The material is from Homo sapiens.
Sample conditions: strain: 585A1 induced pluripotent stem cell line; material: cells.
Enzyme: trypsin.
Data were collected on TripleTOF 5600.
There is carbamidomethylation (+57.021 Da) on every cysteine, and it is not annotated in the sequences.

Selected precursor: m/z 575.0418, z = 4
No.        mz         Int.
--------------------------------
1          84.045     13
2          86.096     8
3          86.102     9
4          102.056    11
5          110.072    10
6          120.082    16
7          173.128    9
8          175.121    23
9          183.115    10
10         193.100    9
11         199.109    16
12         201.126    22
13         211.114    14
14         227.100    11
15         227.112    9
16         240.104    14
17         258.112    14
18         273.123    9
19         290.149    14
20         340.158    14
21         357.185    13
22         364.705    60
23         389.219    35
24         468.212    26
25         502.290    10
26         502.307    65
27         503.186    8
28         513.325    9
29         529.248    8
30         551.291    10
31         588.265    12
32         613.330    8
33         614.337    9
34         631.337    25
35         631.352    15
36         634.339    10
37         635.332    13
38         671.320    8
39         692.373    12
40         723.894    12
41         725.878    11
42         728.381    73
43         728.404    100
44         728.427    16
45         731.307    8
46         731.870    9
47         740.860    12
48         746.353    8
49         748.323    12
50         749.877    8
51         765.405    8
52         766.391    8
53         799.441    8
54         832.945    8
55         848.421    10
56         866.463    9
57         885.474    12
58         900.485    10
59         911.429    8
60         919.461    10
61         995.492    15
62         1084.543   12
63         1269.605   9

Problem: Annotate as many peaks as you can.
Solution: 175.121 is y_1, 290.149 is y_2, 389.219 is y_3, 502.307 is y_4, 631.337 is y_5, 728.404 is y_6, 364.705 is y_6++, 799.441 is y_7, 900.485 is y_8, 832.945 is y_15++, 1084.543 is y_19++, 748.323 is b_6, 1269.605 is b_11, 749.877 is b_13++, 273.123 is y_2-NH3, 613.330 is y_5-H2O, 211.114 is b_2-H2O, 340.158 is b_3-H2O, 468.212 is b_4-H2O, 731.307 is b_6-NH3, 740.860 is b_13-H2O++, 995.492 is b_18-H2O++, 102.056 is a_1, 201.126 is a_2, 766.391 is parent+++, 258.112 is int(EQ), 84.045 is imm. E-H2O, 86.096 is imm. L/I, 110.072 is imm. H, 120.082 is imm. F

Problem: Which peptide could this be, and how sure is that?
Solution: EVEQFDVATHLQTAPELVDR
Confidence: 99%

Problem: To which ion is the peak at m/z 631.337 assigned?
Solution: At m/z 631.337: y_5, corresponding to the last 5 residues (ELVDR), charge 1+.